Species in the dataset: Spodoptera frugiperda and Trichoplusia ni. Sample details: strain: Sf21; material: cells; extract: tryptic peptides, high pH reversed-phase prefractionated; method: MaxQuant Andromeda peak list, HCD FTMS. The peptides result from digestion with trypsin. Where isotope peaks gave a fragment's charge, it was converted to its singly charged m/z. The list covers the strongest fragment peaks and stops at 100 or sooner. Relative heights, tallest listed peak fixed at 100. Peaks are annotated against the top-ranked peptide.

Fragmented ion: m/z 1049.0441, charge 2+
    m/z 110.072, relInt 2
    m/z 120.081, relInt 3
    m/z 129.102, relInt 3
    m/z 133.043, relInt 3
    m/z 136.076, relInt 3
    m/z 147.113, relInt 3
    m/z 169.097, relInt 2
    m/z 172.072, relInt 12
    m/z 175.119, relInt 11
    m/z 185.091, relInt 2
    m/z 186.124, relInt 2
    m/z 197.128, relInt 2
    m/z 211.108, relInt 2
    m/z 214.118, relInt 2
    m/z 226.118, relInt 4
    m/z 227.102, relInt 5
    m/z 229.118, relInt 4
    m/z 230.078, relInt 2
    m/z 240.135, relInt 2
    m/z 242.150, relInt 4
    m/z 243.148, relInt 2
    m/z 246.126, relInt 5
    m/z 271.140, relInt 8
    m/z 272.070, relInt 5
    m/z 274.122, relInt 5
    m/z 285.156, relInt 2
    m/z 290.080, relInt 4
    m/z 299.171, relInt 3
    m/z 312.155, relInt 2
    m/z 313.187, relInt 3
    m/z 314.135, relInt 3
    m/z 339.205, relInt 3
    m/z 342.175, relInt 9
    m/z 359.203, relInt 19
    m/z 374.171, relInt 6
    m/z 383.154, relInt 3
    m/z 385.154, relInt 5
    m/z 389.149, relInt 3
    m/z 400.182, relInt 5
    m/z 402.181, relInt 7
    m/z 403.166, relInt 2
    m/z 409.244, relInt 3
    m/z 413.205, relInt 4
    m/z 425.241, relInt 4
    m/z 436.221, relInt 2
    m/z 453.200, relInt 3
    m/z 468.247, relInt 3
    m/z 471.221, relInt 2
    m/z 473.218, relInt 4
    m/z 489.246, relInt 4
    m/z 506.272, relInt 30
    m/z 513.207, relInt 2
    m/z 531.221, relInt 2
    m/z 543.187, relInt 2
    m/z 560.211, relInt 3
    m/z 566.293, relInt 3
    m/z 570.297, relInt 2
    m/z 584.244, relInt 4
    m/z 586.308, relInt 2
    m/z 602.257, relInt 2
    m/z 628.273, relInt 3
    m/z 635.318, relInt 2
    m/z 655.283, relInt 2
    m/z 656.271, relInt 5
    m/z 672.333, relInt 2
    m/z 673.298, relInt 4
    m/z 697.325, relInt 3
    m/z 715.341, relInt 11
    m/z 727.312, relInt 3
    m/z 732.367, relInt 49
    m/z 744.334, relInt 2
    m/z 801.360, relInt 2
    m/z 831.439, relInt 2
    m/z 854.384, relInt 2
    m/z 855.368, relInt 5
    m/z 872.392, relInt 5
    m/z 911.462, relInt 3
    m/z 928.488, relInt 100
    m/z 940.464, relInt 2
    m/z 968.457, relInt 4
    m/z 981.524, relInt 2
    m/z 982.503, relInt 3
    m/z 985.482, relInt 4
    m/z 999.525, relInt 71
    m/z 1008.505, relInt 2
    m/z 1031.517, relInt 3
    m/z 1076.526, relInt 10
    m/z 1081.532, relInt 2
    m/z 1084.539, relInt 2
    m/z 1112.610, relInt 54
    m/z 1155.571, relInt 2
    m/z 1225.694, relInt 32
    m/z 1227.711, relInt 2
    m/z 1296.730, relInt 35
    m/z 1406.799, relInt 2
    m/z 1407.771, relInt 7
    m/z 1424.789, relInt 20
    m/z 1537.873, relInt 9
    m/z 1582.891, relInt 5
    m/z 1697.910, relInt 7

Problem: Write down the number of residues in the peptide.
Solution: Number of residues: 19.

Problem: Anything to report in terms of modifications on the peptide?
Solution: Yes. Modification list: carbamidomethylation on C5.

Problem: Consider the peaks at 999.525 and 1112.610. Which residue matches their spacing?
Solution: The peaks are 113.085 apart, matching leucine or isoleucine (L/I) with residue mass 113.084.

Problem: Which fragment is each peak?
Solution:
| m/z | ion |
|---|---|
| 175.119 | y1+ |
| 359.203 | y3+ |
| 506.272 | y4+ |
| 635.318 | y5+ |
| 732.367 | y6+ |
| 831.439 | y7+ |
| 928.488 | y8+ |
| 999.525 | y9+ |
| 1112.610 | y10+ |
| 1225.694 | y11+ |
| 1296.730 | y12+ |
| 1424.789 | y13+ |
| 1537.873 | y14+ |
| 1697.910 | y15+ |
| 172.072 | b2+ |
| 271.140 | b3+ |
| 400.182 | b4+ |
| 560.211 | b5+ |
| 673.298 | b6+ |
| 801.360 | b7+ |
| 872.392 | b8+ |
| 985.482 | b9+ |
| 342.175 | y3-NH3+ |
| 489.246 | y4-NH3+ |
| 715.341 | y6-NH3+ |
| 911.462 | y8-NH3+ |
| 981.524 | y9-H2O+ |
| 982.503 | y9-NH3+ |
| 1407.771 | y13-NH3+ |
| 383.154 | b4-NH3+ |
| 543.187 | b5-NH3+ |
| 655.283 | b6-H2O+ |
| 656.271 | b6-NH3+ |
| 854.384 | b8-H2O+ |
| 855.368 | b8-NH3+ |
| 968.457 | b9-NH3+ |
| 1081.532 | b10-NH3+ |
| 243.148 | a3+ |
| 169.097 | internal-AP |
| 185.091 | internal-PS |
| 186.124 | internal-NV-CO |
| 197.128 | internal-PV |
| 211.108 | internal-VE-H2O |
| 214.118 | internal-NV |
| 227.102 | internal-PE |
| 229.118 | internal-VE |
| 242.150 | internal-LQ |
| 246.126 | internal-C(cam)L-CO |
| 272.070 | internal-EC(cam)-H2O |
| 274.122 | internal-C(cam)L |
| 290.080 | internal-EC(cam) |
| 313.187 | internal-LQA |
| 374.171 | internal-PEF |
| 385.154 | internal-EC(cam)L-H2O |
| 389.149 | internal-VEC(cam) |
| 402.181 | internal-C(cam)LQ |
| 403.166 | internal-EC(cam)L |
| 471.221 | internal-PEFP |
| 473.218 | internal-C(cam)LQA |
| 531.221 | internal-EC(cam)LQ |
| 570.297 | internal-PVPEF |
| 120.081 | Imm-F |
| 133.043 | Imm-C(cam) |

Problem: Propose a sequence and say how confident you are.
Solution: {"GNVEC(cam)LQALLAPVPEFPSR": 0.99}